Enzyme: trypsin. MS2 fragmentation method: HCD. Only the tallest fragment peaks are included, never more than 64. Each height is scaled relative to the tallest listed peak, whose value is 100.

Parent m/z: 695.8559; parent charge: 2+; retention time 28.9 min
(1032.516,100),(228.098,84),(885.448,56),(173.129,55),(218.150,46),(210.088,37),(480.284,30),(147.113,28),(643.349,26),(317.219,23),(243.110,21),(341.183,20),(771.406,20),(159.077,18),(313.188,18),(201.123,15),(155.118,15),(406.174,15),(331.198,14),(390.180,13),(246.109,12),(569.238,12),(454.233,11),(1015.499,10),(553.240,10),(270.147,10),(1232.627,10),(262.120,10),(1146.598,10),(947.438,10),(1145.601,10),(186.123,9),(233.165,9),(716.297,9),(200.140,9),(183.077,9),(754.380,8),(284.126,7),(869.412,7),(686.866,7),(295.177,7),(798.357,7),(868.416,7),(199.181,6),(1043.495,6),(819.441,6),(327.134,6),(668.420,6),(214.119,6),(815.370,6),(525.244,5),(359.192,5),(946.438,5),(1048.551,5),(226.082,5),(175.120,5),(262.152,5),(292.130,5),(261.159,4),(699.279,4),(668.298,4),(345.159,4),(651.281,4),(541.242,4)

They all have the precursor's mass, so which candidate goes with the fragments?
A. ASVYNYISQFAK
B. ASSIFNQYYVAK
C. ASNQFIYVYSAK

Answer B: ASSIFNQYYVAK. Matched fragment ions of the b and y series: 4 for A, 13 for B and 4 for C.

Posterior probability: 99%
Peak identities: y8 at 1032.52 | b3-H2O at 228.10 | y7 at 885.45 | y2 at 218.15 | y4 at 480.28 | y1 at 147.11 | y5 at 643.35 | y3 at 317.22 | internal NQ at 243.11 | b4-H2O at 341.18 | y6 at 771.41 | b2 at 159.08 | y2-NH3 at 201.12 | internal NQY at 406.17 | a4 at 331.20 | internal FNQ at 390.18 | b3 at 246.11 | internal NQYY at 569.24 | y8-NH3 at 1015.50 | internal FNQY at 553.24 | y10 at 1232.63 | internal FN at 262.12 | y9 13C at 1146.60 | y9 at 1145.60 | internal IF-CO at 233.17 | y2-H2O at 200.14 | y6-NH3 at 754.38 | y7-NH3 13C at 869.41 | y7-NH3 at 868.42 | internal YY at 327.13 | b4 at 359.19 | internal QY at 292.13 | internal IF at 261.16